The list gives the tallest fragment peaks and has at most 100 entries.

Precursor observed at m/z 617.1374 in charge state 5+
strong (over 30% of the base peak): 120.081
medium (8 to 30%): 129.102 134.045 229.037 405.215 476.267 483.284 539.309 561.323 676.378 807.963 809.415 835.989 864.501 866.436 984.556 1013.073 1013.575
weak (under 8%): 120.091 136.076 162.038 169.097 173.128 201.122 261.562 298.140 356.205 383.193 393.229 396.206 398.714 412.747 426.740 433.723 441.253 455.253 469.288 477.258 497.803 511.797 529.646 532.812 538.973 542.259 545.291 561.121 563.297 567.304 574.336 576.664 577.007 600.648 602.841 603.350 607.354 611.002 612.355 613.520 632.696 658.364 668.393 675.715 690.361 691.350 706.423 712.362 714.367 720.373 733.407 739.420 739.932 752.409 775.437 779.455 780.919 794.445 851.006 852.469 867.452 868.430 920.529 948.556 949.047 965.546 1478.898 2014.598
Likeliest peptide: KLLSH(+57.02)C(+57.02)LLVTLAAHLPAEFTPAVHASLD [speculative, 30%]; KLLSHC(+57.02)LLVTLAAH(+57.02)LPAEFTPAVHASLD [speculative, 10%]; (+57.02)-KLLSHC(+57.02)LLVTLAAHLPAEFTPAVHASLD [speculative, 5%]
Observed mass: 3080.651 Da
Ion assignments, taking the likeliest candidate: 120.081 (immonium F) | 134.045 (y1) | 169.097 (internal PA) | 173.128 (internal LS-CO) | 201.122 (internal LS) | 298.140 (internal PAE) | 396.206 (y8-H2O++) | 398.714 (b6++) | 405.215 (y8++) | 455.253 (b7++) | 511.797 (b8++) | 538.973 (b14+++) | 539.309 (b14+++ isotope) | 542.259 (y5) | 561.323 (b9++) | 563.297 (internal PAVHAS) | 576.664 (b15+++) | 602.841 (b10-H2O++) | 603.350 (b10-NH3++) | 632.696 (b17+++) | 668.393 (b11++) | 675.715 (b18+++) | 712.362 (y7) | 739.420 (b13++) | 807.963 (b14++) | 809.415 (y8) | 864.501 (b15++) | 948.556 (b17++) | 1013.073 (b18++) | 1013.575 (b18++ isotope)

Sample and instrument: The biological source of the sample is Homo sapiens. Conditions of this sample: material: frontal cortex; clinical group: Alzheimer's disease. Digestion of the proteins employed Lys-N. Spectra from Orbitrap Eclipse, fragmentation method HCD.